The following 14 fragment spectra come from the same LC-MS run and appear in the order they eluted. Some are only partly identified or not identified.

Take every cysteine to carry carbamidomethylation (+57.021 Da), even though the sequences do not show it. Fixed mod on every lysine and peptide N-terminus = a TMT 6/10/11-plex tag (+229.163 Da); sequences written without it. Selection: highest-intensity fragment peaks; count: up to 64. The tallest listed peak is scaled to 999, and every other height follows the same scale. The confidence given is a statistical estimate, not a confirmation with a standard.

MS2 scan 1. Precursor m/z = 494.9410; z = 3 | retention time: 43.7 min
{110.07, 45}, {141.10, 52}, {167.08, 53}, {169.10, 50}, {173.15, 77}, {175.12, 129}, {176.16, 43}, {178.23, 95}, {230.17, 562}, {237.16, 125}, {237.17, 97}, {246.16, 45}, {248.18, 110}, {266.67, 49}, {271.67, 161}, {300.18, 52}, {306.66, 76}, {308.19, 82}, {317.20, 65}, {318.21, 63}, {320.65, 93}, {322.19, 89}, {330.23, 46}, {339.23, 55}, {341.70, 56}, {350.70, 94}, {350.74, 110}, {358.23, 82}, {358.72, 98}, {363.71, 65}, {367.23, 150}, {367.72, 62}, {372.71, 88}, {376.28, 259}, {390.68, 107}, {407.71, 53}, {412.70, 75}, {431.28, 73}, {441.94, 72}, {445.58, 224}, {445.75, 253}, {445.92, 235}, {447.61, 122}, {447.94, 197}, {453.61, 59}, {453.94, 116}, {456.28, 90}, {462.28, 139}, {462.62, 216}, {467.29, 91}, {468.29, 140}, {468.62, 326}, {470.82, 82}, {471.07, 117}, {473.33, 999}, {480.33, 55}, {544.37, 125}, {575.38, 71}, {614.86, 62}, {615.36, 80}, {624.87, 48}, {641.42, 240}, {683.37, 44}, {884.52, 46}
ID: SRS(+79.97)TTPAPK 0.95
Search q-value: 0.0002
Protein: Serine/arginine repetitive matrix protein 2 (Srrm2, Q8BTI8)
Organism: Mus musculus
Observed mass: 1481.801 Da
Peak identities: 230.17 tag ion, 237.16 b2++, 237.17 y2++, 271.67 b3-H3PO4++, 317.20 b1, 320.65 b3++, 322.19 b4-H3PO4++, 372.71 b5-H3PO4++, 376.28 y1, 412.70 b5-H2O++, 456.28 b2-NH3, 462.28 p-H3PO4+++, 462.62 p-H3PO4+++ iso1, 473.33 y2, 544.37 y3, 641.42 y4

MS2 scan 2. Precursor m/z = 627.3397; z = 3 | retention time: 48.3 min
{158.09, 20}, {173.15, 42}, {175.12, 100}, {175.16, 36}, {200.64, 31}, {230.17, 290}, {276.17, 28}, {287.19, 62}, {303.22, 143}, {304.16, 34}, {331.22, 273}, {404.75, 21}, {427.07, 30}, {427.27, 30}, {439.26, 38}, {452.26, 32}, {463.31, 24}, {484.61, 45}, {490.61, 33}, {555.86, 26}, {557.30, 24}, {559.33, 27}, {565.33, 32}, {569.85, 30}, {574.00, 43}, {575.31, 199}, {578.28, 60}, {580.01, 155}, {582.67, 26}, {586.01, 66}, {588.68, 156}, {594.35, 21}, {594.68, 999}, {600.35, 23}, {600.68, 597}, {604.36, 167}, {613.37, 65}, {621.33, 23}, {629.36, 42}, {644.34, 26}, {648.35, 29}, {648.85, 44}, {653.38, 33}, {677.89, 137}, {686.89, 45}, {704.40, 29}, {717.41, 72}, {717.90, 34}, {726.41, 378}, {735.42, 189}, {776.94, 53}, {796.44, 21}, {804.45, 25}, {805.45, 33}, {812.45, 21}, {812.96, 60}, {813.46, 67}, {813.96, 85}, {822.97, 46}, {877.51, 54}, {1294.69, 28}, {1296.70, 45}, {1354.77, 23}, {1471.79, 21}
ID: TPPQQKS(+79.97)PTTTR 0.98
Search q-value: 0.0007
Protein: DENN domain-containing protein 5B (Dennd5b, A2RSQ0)
Organism: Mus musculus
Observed mass: 1878.997 Da
Peak identities: 158.09 y1-NH3, 175.12 y1, 230.17 tag ion, 276.17 y2, 303.22 a1, 331.22 b1, 557.30 y5-H2O, 565.33 y8-H3PO4++, 569.85 b6++, 575.31 y5, 594.68 p-H3PO4+++, 604.36 b7-H3PO4++, 621.33 p-H2O+++, 629.36 y9-H3PO4++, 644.34 y6-H3PO4, 653.38 b4, 677.89 y10-H3PO4++, 726.41 y11-H3PO4++, 1354.77 y10-H3PO4

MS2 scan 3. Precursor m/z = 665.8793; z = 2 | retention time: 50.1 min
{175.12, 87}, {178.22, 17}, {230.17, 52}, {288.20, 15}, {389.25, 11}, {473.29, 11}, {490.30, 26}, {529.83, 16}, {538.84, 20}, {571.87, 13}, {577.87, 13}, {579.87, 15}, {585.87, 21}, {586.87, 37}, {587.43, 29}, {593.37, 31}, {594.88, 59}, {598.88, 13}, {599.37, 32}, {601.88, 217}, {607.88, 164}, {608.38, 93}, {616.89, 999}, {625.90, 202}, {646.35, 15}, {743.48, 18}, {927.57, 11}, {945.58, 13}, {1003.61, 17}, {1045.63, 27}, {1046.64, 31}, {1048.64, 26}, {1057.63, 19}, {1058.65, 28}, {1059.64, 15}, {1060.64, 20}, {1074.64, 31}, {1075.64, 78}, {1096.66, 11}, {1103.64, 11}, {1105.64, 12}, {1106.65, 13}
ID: KSS(+79.97)TTLR 0.60; else KS(+79.97)STTLR 0.40
Too few site-determining ions to place the modification firmly.
Protein: Serine/threonine-protein kinase D2 (Prkd2, Q8BZ03)
Organism: Mus musculus
Observed mass: 1329.744 Da
Peak identities (first sequence): 175.12 y1, 230.17 tag ion, 288.20 y2, 389.25 y3, 473.29 b5-H3PO4++, 490.30 y4, 529.83 b6-H3PO4++, 587.43 b1, 616.89 p-H3PO4++, 646.35 y6-H3PO4, 743.48 b3-H3PO4, 945.58 b5-H3PO4

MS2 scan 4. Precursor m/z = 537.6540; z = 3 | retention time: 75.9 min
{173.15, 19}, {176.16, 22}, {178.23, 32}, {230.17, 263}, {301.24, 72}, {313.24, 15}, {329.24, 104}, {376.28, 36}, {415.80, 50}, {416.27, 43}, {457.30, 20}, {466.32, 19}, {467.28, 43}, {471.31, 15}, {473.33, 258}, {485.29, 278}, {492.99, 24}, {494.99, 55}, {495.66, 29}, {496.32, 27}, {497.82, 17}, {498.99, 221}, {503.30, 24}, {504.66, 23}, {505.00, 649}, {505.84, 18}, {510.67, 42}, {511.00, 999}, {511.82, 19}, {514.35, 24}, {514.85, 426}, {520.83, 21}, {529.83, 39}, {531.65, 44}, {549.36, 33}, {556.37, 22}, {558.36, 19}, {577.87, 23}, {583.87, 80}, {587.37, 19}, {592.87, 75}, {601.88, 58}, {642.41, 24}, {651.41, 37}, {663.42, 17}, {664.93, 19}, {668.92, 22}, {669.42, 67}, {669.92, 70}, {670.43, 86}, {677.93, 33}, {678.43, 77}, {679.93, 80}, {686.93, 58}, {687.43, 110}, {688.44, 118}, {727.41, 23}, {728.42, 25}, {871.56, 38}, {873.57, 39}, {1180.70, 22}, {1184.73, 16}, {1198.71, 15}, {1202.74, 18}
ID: VSS(+79.97)PTKPK 0.95
Observed mass: 1609.940 Da
Peak identities: 230.17 tag ion, 301.24 a1, 329.24 b1, 376.28 y1, 415.80 y3++, 416.27 b2, 466.32 y4++, 473.33 y2, 485.29 b3-H3PO4, 505.00 p-H3PO4+++, 505.84 y5-H2O++, 514.85 y5++, 520.83 b6-H3PO4++, 531.65 p-H2O+++, 549.36 y6-H3PO4++, 556.37 int(PTK), 592.87 y7-H3PO4++, 1184.73 y7-H3PO4

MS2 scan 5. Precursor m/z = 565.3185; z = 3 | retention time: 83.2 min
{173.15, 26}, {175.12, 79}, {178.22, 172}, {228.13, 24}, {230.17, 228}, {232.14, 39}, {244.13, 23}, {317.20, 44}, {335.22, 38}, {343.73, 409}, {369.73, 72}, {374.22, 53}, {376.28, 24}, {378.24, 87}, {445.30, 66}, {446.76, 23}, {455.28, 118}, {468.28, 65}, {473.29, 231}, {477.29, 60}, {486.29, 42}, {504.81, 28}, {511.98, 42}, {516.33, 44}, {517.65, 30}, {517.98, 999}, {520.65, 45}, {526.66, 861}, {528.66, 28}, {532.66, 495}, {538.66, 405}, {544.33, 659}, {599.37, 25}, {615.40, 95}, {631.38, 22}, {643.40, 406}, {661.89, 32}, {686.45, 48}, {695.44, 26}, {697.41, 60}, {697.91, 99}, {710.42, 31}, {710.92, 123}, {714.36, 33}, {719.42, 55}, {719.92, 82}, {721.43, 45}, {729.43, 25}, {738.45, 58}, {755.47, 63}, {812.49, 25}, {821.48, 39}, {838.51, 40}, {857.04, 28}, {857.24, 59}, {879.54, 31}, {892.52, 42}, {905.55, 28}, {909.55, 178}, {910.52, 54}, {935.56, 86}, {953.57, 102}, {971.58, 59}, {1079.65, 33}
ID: SGVAVPTS(+79.97)PKGR 0.98
Protein: Programmed cell death protein 4 (Pdcd4, Q61823)
Organism: Mus musculus
Observed mass: 1692.934 Da
Peak identities: 175.12 y1, 228.13 int(GVA), 230.17 tag ion, 232.14 y2, 317.20 b1, 335.22 y4-NH3++, 343.73 y4++, 374.22 b2, 378.24 y5-H3PO4++, 445.30 a3, 455.28 b3-H2O, 473.29 b3, 477.29 y7-H3PO4++, 516.33 a4, 532.66 p-H3PO4+++, 544.33 b4, 615.40 a5, 643.40 b5, 686.45 y4, 755.47 y5-H3PO4, 910.52 b8-H3PO4, 953.57 y7-H3PO4

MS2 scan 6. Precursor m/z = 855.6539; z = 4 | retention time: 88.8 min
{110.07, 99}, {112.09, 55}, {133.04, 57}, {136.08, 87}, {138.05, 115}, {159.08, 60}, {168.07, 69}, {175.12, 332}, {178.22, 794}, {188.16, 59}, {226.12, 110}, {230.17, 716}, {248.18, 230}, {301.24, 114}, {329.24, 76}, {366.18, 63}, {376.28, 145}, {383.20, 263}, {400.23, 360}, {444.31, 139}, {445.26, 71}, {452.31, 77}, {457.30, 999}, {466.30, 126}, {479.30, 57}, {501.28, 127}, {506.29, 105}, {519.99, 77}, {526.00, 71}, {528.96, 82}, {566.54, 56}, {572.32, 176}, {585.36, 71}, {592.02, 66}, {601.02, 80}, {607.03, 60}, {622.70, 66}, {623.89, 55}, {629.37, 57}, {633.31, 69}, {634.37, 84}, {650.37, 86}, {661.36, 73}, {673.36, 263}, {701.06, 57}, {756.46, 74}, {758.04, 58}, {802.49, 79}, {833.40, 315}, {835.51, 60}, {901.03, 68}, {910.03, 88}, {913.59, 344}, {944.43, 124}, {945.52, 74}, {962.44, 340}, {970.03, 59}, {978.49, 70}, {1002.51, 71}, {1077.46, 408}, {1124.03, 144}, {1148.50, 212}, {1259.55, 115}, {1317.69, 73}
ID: VKSGT(+79.97)PPRPGSVT(+79.97)NM(+15.99)QADECTATPQR 0.50; else VKS(+79.97)GTPPRPGSVT(+79.97)NM(+15.99)QADECTATPQR 0.20; else VKSGT(+79.97)PPRPGS(+79.97)VTNM(+15.99)QADECTATPQR 0.10
Too few site-determining ions to place the modification firmly.
Observed mass: 3418.586 Da
Peak identities (first sequence): 112.09 imm R-NH3, 133.04 imm C(cam), 175.12 y1, 226.12 int(PQ), 230.17 tag ion, 301.24 a1, 329.24 b1, 383.20 y3-NH3, 400.23 y3, 457.30 b5-H3PO4++, 501.28 y4, 506.29 b5++, 572.32 y5, 673.36 y6, 758.04 b16+++, 802.49 b12-H3PO4++, 833.40 y7, 913.59 b5-H3PO4, 944.43 y8-H2O, 962.44 y8, 1077.46 y9, 1148.50 y10

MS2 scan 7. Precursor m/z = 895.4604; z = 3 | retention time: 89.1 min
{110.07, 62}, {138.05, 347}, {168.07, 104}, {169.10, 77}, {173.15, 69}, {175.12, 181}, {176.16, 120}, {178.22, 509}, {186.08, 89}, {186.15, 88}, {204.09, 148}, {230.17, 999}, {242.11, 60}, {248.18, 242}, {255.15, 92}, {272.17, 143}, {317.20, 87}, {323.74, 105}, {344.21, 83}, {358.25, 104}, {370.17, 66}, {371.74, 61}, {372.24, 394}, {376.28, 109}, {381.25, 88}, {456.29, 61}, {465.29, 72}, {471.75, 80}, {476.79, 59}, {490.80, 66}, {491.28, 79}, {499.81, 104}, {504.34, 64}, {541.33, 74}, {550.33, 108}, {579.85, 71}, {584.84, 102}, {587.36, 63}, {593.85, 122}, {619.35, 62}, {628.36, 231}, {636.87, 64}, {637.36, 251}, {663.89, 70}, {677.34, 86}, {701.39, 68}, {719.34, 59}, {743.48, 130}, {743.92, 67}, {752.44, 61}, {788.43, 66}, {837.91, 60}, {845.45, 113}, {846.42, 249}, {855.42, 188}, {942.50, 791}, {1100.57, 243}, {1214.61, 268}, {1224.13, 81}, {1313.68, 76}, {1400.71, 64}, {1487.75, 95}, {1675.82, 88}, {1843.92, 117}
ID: SKS(+79.97)PASTSSVNGTPGSQLSTPR 0.98
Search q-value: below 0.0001
Protein: Serine/threonine-protein kinase DCLK1 (Dclk1, Q9JLM8)
Organism: Mus musculus
Observed mass: 2683.359 Da
Peak identities: 169.10 int(PA), 175.12 y1, 230.17 tag ion, 242.11 int(PGS), 255.15 y2-NH3, 272.17 y2, 317.20 b1, 370.17 int(NGTP), 372.24 b3-H3PO4++, 456.29 b5-H3PO4++, 471.75 y9++, 499.81 b6-H3PO4++, 550.33 b7-H3PO4++, 593.85 b8-H3PO4++, 637.36 b9-H3PO4++, 677.34 b9-H2O++, 701.39 y6, 743.48 b3-H3PO4, 743.92 b11-H3PO4++, 788.43 y7, 845.45 y8, 942.50 y9, 1100.57 y11, 1214.61 y12, 1313.68 y13, 1400.71 y14, 1487.75 y15, 1675.82 y17, 1843.92 y19

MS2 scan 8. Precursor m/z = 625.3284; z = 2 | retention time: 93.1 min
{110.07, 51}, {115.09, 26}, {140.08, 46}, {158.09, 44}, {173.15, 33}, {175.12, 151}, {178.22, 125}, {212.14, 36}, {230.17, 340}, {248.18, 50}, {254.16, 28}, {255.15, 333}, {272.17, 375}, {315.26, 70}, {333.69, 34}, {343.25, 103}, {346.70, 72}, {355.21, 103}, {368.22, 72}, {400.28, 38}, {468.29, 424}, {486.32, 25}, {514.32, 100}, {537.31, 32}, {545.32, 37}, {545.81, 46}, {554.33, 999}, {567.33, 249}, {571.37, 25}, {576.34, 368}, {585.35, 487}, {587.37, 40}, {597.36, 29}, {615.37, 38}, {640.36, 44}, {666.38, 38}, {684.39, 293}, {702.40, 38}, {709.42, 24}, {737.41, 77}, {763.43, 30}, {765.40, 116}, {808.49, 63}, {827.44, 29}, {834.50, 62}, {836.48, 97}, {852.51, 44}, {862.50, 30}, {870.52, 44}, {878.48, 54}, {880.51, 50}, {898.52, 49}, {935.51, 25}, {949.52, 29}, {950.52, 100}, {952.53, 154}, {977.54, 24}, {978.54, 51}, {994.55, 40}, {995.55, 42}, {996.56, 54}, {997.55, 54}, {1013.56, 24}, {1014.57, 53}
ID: LGNTS(+79.97)PVPR 0.99
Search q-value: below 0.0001
Protein: Centrosomal protein of 170 kDa protein B (Cep170b, Q80U49)
Organism: Mus musculus
Observed mass: 1248.642 Da
Peak identities: 158.09 y1-NH3, 175.12 y1, 230.17 tag ion, 254.16 y2-H2O, 255.15 y2-NH3, 272.17 y2, 315.26 a1, 343.25 b1, 400.28 b2, 468.29 y4, 486.32 a3, 514.32 b3, 537.31 y5-H3PO4, 576.34 p-H3PO4++, 587.37 a4, 597.36 b4-H2O, 615.37 b4, 684.39 b5-H3PO4, 880.51 b7-H3PO4

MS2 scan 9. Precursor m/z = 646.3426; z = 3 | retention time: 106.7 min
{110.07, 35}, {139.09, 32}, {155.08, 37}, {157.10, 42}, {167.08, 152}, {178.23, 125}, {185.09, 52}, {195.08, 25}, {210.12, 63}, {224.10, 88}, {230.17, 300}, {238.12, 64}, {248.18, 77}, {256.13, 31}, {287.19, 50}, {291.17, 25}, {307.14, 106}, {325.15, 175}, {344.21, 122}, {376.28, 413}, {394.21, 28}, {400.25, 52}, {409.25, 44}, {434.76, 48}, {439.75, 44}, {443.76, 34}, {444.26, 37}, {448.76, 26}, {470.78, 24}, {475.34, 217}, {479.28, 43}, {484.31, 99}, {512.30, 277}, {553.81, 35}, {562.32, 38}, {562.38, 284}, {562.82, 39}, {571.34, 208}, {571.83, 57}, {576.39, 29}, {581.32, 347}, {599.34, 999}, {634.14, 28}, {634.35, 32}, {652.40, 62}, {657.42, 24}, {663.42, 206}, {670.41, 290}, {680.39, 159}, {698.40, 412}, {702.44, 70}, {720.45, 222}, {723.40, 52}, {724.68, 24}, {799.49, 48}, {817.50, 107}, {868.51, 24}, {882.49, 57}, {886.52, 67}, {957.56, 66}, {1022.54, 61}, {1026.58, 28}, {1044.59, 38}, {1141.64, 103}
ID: GGPASVPSAS(+79.97)PGTSVK 0.99
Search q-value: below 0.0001
Protein: Cytoplasmic dynein 1 light intermediate chain 2 (Dync1li2, Q6PDL0)
Organism: Mus musculus
Observed mass: 1936.006 Da
Peak identities: 155.08 int(GP), 157.10 int(PS-CO), 167.08 int(PS-H2O), 185.09 int(PS), 230.17 tag ion, 238.12 int(PAS-H2O), 256.13 int(PAS), 287.19 b1, 344.21 b2, 376.28 y1, 400.25 y6-H2O++, 409.25 y6++, 443.76 y7-H3PO4++, 444.26 y7-H3PO4++ iso1, 475.34 y2, 479.28 y8-H3PO4++, 484.31 a4, 512.30 b4, 562.38 y3, 571.34 a5, 581.32 b5-H2O, 599.34 b5, 663.42 y4, 670.41 a6, 680.39 b6-H2O, 698.40 b6, 702.44 y5-H2O, 720.45 y5, 799.49 y6-H2O, 817.50 y6, 882.49 b8, 886.52 y7-H3PO4, 957.56 y8-H3PO4, 1022.54 b10-H3PO4, 1044.59 y9-H3PO4, 1141.64 y10-H3PO4

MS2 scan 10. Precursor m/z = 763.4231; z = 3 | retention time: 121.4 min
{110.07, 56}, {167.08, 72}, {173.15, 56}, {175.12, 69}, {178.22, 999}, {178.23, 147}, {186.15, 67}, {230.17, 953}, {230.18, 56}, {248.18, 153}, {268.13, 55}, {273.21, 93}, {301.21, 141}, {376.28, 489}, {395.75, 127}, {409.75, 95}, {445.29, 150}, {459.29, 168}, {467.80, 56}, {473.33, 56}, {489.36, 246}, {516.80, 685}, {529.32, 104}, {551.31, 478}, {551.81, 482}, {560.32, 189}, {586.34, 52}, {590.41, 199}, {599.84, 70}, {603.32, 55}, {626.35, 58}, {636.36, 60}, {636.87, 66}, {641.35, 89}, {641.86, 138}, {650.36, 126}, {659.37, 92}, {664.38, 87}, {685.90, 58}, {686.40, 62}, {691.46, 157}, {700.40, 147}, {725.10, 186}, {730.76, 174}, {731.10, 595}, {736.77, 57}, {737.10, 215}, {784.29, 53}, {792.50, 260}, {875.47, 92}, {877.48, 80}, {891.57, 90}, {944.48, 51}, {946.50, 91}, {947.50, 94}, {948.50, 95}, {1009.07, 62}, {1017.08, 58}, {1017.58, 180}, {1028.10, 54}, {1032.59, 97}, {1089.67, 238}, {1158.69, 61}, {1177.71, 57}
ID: ACKVDS(+79.97)PTVTTTLK 0.99
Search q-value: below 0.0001
Protein: Kinesin light chain 1 (Klc1, O88447)
Organism: Mus musculus
Observed mass: 2287.247 Da
Peak identities: 230.17 tag ion, 273.21 a1, 301.21 b1, 376.28 y1, 409.75 b3++, 459.29 b4++, 489.36 y2, 516.80 b5++, 551.31 b6-H3PO4++, 551.81 b6-H3PO4++ iso1, 590.41 y3, 599.84 b7-H3PO4++, 650.36 b8-H3PO4++, 691.46 y4, 730.76 p-H3PO4+++, 792.50 y5, 891.57 y6, 1032.59 b5, 1089.67 y8, 1158.69 y9-H3PO4

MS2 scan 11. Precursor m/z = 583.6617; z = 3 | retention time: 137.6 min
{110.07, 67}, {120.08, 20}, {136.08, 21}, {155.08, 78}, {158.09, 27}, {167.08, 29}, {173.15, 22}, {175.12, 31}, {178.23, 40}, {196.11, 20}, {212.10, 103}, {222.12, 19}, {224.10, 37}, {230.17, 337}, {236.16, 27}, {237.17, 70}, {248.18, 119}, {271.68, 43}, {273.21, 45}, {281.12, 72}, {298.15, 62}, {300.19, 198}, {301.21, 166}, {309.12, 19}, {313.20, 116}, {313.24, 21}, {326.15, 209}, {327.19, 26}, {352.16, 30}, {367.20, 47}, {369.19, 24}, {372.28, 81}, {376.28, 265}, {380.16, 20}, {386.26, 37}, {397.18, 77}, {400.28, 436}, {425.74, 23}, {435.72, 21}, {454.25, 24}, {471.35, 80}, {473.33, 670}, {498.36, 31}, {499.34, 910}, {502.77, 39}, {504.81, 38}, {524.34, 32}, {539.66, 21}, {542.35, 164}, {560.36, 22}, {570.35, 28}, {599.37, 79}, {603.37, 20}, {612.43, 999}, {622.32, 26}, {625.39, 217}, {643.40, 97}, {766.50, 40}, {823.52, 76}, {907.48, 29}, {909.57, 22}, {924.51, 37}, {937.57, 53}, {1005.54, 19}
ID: AVVLPGGNATS(+79.97)PK 0.98
Protein: Zinc finger protein 687 (Znf687, Q9D2D7)
Organism: Mus musculus
Observed mass: 1747.963 Da
Peak identities: 155.08 int(PG), 212.10 int(PGG), 230.17 tag ion, 237.17 y2++, 271.68 y3-H3PO4++, 273.21 a1, 301.21 b1, 326.15 int(PGGN), 372.28 a2, 376.28 y1, 397.18 int(PGGNA), 400.28 b2, 471.35 a3, 473.33 y2, 499.34 b3, 542.35 y3-H3PO4, 612.43 b4, 622.32 y3-H2O, 643.40 y4-H3PO4, 766.50 b6, 823.52 b7, 909.57 a8, 937.57 b8

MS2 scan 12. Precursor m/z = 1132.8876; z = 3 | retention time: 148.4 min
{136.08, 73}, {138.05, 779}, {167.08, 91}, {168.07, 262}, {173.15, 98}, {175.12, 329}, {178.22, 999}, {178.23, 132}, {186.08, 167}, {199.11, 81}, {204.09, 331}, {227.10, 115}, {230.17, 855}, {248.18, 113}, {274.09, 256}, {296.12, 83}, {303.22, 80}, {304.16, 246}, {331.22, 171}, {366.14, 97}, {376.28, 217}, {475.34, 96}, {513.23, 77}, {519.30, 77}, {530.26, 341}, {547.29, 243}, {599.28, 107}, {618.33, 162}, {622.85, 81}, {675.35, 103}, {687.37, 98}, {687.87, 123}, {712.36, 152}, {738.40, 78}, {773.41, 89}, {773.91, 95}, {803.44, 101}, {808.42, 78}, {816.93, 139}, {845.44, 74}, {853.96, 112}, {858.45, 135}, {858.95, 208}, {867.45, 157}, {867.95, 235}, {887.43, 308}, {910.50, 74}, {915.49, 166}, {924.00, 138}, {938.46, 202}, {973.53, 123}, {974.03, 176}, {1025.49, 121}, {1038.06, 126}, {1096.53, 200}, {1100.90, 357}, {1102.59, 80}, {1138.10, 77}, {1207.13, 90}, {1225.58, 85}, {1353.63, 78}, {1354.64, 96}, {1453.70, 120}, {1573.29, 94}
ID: TSEAGPDKETASTLVQEASPELS(+79.97)PEER 0.99
Protein: Cholesin (Chlsn, Q9CXL3)
Organism: Mus musculus
Observed mass: 3395.641 Da
Peak identities: 175.12 y1, 230.17 tag ion, 303.22 a1, 304.16 y2, 331.22 b1, 513.23 y4-NH3, 519.30 a3, 530.26 y4, 547.29 b3, 599.28 y5-H3PO4, 618.33 b4, 622.85 b8++, 675.35 b5, 687.37 b9++, 687.87 b9++ iso1, 712.36 y6-H3PO4, 773.41 b11++, 773.91 b11++ iso1, 816.93 b12++, 858.45 b13-H2O++, 858.95 b13-H2O++ iso1, 867.45 b13++, 867.95 b13++ iso1, 887.43 b7, 924.00 b14++, 938.46 y8-H3PO4, 973.53 b15++, 974.03 b15++ iso1, 1025.49 y9-H3PO4, 1096.53 y10-H3PO4, 1225.58 y11-H3PO4, 1353.63 y12-H3PO4, 1354.64 y12-H3PO4 iso1

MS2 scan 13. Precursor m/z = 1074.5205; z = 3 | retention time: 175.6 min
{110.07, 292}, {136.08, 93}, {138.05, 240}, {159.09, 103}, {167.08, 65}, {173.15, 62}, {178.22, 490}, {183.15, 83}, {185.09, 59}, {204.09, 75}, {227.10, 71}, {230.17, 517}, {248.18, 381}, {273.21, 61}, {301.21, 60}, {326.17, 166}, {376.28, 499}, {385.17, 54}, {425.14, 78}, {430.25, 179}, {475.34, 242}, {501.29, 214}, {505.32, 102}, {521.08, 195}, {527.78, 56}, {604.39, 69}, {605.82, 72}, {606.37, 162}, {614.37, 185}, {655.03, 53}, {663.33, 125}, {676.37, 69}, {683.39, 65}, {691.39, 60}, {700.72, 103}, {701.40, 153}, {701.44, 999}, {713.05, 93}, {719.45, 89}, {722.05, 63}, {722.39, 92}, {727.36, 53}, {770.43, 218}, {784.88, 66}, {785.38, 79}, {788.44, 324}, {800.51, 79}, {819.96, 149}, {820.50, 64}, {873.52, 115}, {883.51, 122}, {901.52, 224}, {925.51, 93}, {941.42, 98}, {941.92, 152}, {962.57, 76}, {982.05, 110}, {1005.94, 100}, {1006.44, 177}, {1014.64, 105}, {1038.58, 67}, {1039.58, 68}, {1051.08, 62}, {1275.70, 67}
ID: AEALSSLHGDDQDS(+79.97)EDEVLTVPEVK 0.99
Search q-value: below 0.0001
Protein: Cation-independent mannose-6-phosphate receptor (Igf2r, Q07113)
Organism: Mus musculus
Observed mass: 3220.540 Da
Peak identities: 110.07 imm H, 227.10 int(PE), 230.17 tag ion, 273.21 a1, 301.21 b1, 326.17 int(VPE), 376.28 y1, 425.14 int(HGDD), 430.25 b2, 475.34 y2, 501.29 b3, 604.39 y3, 605.82 b10++, 614.37 b4, 663.33 b11++, 683.39 b5-H2O, 701.40 b5, 701.44 y4, 727.36 b12++, 770.43 b6-H2O, 784.88 b13++, 785.38 b13++ iso1, 788.44 b6, 800.51 y5, 873.52 a7, 883.51 b7-H2O, 901.52 b7, 941.42 b16-H3PO4++, 941.92 b16-H3PO4++ iso1, 1005.94 b17-H3PO4++, 1006.44 b17-H3PO4++ iso1, 1014.64 y7, 1038.58 b8, 1039.58 b8 iso1

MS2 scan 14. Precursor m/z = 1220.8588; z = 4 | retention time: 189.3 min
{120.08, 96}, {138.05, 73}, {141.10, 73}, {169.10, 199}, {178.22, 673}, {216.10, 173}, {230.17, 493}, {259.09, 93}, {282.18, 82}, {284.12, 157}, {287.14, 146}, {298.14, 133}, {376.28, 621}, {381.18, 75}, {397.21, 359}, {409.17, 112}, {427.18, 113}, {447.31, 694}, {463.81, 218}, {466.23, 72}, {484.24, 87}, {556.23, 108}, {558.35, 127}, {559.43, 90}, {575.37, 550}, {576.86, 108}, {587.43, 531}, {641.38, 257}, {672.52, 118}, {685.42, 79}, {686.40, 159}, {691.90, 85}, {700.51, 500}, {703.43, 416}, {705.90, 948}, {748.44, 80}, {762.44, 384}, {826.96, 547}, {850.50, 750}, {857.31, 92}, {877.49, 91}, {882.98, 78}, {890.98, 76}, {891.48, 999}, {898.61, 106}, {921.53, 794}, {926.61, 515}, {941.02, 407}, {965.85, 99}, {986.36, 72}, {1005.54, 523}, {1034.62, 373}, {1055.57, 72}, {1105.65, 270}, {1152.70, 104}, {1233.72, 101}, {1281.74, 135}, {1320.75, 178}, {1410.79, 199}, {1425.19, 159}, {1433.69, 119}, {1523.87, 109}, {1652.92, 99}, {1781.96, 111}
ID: KLPEPEEEIEEVEVS(+79.97)EEEGEDPALDSLSQAIAFQQAK 0.75; else KLPEPEEEIEEVEVSEEEGEDPALDS(+79.97)LSQAIAFQQAK 0.20
Too few site-determining ions to place the modification firmly.
Protein: Zinc finger CCHC-type and RNA-binding motif-containing protein 1 (Zcrb1, Q9CZ96)
Organism: Mus musculus
Observed mass: 4879.406 Da
Peak identities (first sequence): 120.08 imm F, 141.10 int(PA-CO), 169.10 int(PA), 216.10 int(SQ), 230.17 tag ion, 259.09 int(EE), 282.18 int(PAL), 284.12 int(DPA), 287.14 int(SQA), 376.28 y1, 397.21 int(DPAL), 447.31 y2, 463.81 b4++, 484.24 int(PALDS), 558.35 y3-NH3, 559.43 a1, 575.37 y3, 576.86 b6++, 587.43 b1, 641.38 b7++, 672.52 a2, 685.42 y4-H2O, 686.40 y4-NH3, 700.51 b2, 703.43 y4, 705.90 b8++, 762.44 b9++, 826.96 b10++, 850.50 y5, 891.48 b11++, 898.61 a4, 921.53 y6, 926.61 b4, 941.02 b12++, 1005.54 b13++, 1034.62 y7, 1105.65 y8, 1152.70 b6, 1233.72 y9, 1281.74 b7, 1320.75 y10, 1410.79 b8, 1433.69 b21-H3PO4++, 1523.87 b9, 1652.92 b10, 1781.96 b11

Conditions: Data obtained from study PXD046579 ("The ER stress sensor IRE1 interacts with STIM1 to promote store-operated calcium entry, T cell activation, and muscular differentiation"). This one is from Mus musculus. Recorded for this sample: strain: mouse embryonic fibroblasts; material: cells; medium: 25 mM glucose medium; extract: Fe-NTA phosphopeptide enrichment; mixed genotypes: IRE1 knockout and IRE1 knockout with IRE1-HA re-expression. The protein sample was treated with trypsin for digestion. MS/MS on Orbitrap Fusion Lumos, fragmentation by HCD.